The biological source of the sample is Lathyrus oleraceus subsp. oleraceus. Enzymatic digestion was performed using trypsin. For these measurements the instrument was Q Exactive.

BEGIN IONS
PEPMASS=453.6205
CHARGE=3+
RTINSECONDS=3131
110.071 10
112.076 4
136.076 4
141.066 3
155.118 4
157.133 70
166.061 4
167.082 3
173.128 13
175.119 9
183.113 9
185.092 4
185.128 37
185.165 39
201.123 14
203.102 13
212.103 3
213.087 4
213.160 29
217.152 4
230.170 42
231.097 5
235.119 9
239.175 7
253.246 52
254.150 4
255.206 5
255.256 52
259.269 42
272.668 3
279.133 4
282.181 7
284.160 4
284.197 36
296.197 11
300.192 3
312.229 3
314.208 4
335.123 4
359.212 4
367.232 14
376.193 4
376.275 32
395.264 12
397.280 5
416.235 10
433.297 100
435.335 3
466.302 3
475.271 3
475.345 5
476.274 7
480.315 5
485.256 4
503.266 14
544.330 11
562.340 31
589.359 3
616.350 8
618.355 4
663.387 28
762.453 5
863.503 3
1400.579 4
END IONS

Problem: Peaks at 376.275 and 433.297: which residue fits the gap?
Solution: The residue matching the gap of 57.022 is glycine (G), residue mass 57.021.

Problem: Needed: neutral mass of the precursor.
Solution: Multiplying (m/z − 1.00728) by 3 gives a neutral mass of 1357.840 Da.

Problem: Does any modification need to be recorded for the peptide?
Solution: Yes. On the peptide: a TMT 6/10/11-plex tag on K11.

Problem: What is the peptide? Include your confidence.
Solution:
1. AIVIVTVTEGK[TMT6plex] - 99%

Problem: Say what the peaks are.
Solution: 376.275 -> y1, 433.297 -> y2, 217.152 -> y2²⁺, 562.340 -> y3, 663.387 -> y4, 762.453 -> y5, 863.503 -> y6, 185.128 -> b2, 284.197 -> b3, 397.280 -> b4, 544.330 -> y3-H2O, 272.668 -> y3-H2O²⁺, 157.133 -> a2, 173.128 -> int. VT-CO, 183.113 -> int. VT-H2O, 185.165 -> int. IV-CO, 201.123 -> int. VT, 203.102 -> int. TE-CO, 213.087 -> int. TE-H2O, 213.160 -> int. IV, 231.097 -> int. TE, 282.181 -> int. VTV-H2O, 296.197 -> int. IVT-H2O, 300.192 -> int. VTV, 312.229 -> int. VIV, 314.208 -> int. IVT, 230.170 -> tag ion

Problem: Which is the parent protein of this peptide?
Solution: Provicilin (P02854, Pisum sativum), residues 294 to 304; it is shared, with other genes numbering 7.

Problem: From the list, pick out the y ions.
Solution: y1, y2, y3, y4, y5 and y6.

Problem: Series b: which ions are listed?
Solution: b2, b3 and b4.